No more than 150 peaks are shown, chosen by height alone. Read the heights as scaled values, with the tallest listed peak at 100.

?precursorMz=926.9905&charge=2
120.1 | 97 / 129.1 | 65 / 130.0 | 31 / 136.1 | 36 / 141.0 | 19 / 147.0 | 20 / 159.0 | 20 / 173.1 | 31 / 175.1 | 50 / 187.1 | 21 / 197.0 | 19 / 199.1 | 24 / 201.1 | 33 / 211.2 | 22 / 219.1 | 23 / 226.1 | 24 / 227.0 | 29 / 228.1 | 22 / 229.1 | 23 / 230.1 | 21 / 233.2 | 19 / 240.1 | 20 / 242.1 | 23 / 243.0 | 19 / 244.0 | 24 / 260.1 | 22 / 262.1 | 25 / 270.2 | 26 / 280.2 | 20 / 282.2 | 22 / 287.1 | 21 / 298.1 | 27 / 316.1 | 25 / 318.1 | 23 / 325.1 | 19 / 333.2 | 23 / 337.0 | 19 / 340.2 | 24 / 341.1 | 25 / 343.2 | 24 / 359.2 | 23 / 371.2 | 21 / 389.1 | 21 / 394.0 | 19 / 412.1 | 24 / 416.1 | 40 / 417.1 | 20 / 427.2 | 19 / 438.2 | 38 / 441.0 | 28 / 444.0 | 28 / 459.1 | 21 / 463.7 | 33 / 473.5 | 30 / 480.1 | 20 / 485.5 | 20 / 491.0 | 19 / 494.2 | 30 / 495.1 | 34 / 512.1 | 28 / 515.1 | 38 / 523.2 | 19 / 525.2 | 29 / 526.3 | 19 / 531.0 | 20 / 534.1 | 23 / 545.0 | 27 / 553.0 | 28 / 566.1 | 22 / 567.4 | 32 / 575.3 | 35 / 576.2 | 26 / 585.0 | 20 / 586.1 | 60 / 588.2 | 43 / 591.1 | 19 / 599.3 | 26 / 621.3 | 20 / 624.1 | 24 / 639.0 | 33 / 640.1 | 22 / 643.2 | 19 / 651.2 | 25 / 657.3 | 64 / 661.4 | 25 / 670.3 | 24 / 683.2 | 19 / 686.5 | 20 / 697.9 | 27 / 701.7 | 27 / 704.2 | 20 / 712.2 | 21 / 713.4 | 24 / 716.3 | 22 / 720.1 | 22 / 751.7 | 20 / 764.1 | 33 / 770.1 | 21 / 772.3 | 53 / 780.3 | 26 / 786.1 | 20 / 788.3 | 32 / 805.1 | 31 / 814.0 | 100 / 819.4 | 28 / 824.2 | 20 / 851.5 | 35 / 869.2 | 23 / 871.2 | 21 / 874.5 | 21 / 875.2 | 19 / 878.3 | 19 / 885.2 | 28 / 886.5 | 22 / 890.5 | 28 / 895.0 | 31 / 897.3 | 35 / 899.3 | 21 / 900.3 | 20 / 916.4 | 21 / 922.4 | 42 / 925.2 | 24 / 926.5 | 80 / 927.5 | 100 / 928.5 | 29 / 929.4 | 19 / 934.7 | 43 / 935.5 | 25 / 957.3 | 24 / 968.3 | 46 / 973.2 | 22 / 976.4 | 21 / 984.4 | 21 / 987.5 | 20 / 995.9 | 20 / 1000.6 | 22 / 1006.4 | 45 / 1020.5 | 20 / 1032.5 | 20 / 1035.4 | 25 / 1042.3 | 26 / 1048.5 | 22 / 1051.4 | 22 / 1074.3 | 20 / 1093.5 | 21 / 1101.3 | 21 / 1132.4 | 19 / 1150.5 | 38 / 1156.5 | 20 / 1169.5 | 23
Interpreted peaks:
imm. F	120.1
imm. Y	136.1
y1	175.1
b3	318.1
y4	444.0
y6	588.2
b8	716.3
y8	772.3
y10	1006.4
Rank 1: IGFIGGGNMAYAIGSGLVR, probability 0.90
Molecular formula: C83H133N23O23S
Monoisotopic mass: 1851.9665 Da
Error: -0.0 ppm
Cleavages seen: 7 of 18
Protein's organism: Drosophila melanogaster
Neutral mass: 1851.966 Da

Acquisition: Species in the dataset: Drosophila melanogaster and Homo sapiens. Conditions of this sample: strain: S2. Enzyme: trypsin. Acquired on Orbitrap Fusion. Fragment tolerance: 0.5 m/z.